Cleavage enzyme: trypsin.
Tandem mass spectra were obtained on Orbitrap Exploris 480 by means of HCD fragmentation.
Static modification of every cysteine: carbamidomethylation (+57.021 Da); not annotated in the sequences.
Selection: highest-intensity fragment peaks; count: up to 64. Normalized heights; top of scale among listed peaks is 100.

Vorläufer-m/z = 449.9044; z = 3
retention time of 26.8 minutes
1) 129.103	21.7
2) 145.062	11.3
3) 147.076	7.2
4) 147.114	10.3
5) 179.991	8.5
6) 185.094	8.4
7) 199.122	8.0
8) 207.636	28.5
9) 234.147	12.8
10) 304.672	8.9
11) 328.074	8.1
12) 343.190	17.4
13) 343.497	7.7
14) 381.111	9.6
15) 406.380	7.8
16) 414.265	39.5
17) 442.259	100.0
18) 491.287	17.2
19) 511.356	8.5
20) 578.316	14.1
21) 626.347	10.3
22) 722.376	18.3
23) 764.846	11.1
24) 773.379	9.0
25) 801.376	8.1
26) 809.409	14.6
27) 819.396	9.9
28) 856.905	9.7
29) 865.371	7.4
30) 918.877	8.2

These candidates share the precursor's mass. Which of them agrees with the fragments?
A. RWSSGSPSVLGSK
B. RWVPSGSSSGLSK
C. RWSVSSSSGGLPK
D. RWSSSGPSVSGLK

It's B: RWVPSGSSSGLSK.

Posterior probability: 99%
Fragment ions: 129.103: y1-18, 145.062: internal SG, 147.114: y1, 185.094: internal PS, 234.147: y2, 304.672: b5-18^2+, 343.190: b2, 414.265: a3, 442.259: b3, 491.287: y5, 578.316: y6, 626.347: b5, 722.376: y8, 809.409: y9